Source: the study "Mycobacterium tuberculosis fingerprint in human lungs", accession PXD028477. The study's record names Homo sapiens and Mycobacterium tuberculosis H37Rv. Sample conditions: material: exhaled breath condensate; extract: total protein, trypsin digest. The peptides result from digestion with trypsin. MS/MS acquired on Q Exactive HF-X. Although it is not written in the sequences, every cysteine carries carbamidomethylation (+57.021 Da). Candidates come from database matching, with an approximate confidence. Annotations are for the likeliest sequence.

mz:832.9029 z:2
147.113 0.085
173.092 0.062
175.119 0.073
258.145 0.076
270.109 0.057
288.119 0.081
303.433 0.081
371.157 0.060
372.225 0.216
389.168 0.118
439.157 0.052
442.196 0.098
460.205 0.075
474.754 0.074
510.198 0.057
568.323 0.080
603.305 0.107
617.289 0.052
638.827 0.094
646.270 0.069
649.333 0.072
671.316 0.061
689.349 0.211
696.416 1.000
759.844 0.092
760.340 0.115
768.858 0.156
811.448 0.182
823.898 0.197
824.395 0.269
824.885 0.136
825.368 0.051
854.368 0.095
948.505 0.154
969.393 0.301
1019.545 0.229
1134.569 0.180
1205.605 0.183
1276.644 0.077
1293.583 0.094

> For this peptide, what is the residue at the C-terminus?
Residue: lysine (K).

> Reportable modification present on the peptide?
No reportable modification.

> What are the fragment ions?
y7 at 696.416 | b10 at 969.393 | precursor-NH3²⁺ at 824.395 | y10 at 1019.545 | y4 at 372.225 | y14²⁺ at 689.349 | precursor-H2O²⁺ at 823.898 | y12 at 1205.605 | y8 at 811.448 | y11 at 1134.569 | y9 at 948.505 | b4 at 389.168 | y12²⁺ at 603.305 | b5-H2O at 442.196 | b9 at 854.368 | y13²⁺ at 638.827 | b13 at 1293.583 | y1 at 147.113 | b3 at 288.119 | y13 at 1276.644 | y3-NH3 at 258.145 | b5 at 460.205 | y9²⁺ at 474.754 | b7 at 646.270 | b2 at 173.092 | b4-H2O at 371.157 | b3-H2O at 270.109 | internal DAHD at 439.157

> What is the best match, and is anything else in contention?
ATDTAADAHDPARPGAK
Posterior probability: 0.99
Next best: n/a